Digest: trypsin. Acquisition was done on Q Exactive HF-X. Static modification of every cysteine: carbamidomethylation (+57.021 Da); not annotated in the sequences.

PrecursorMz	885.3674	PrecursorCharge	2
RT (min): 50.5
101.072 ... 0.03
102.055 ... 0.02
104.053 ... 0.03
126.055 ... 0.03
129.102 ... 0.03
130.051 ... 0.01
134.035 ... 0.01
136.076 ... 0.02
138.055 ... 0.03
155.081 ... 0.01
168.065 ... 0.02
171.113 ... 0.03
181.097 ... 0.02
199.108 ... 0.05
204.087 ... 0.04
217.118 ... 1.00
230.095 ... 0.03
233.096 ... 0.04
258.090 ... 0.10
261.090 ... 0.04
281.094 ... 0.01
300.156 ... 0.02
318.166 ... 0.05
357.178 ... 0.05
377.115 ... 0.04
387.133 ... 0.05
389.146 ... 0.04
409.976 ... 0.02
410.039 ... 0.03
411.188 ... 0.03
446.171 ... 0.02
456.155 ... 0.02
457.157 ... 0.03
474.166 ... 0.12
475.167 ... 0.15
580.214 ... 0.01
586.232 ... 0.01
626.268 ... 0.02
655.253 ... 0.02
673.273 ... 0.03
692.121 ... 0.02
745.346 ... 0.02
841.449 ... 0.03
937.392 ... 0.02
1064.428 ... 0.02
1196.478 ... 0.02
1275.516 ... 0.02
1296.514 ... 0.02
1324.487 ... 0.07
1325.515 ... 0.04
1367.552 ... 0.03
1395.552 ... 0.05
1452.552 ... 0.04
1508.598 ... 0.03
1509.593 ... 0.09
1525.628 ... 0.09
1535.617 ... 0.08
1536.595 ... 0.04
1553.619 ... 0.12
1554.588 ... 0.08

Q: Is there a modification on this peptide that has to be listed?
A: Negative.

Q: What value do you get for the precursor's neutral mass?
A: The m/z less the proton mass (1.00728), all multiplied by 2, is 1768.720 Da.

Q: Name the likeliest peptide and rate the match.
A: MEQNYDREEEAGTPT (confidence 99%)

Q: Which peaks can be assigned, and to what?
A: y2 217.118, b13 1553.619, a13 1525.628, b13-H2O 1535.617, b10 1324.487, y2-H2O 199.108, y4-H2O 357.178, y3 318.166, b11 1395.552, b12 1452.552, b13-NH3 1536.595, b2 261.090, b3 389.146, a2 233.096, Imm-M 104.053, a11 1367.552, Imm-Q 101.072, a10 1296.514, b7 937.392, y3-H2O 300.156, y1-H2O 102.055, Imm-Y 136.076

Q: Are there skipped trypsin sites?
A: 1 (after R7).

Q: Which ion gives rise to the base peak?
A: m/z 217.118 is labelled y2, which refers to the last 2 residues (PT), charge 1+.

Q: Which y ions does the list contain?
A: y2 and y3.

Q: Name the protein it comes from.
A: Calponin-homology (CH) domain-containing protein (DPMN_010357, A0A9D4S1G5, Dreissena polymorpha), residues 20 to 34.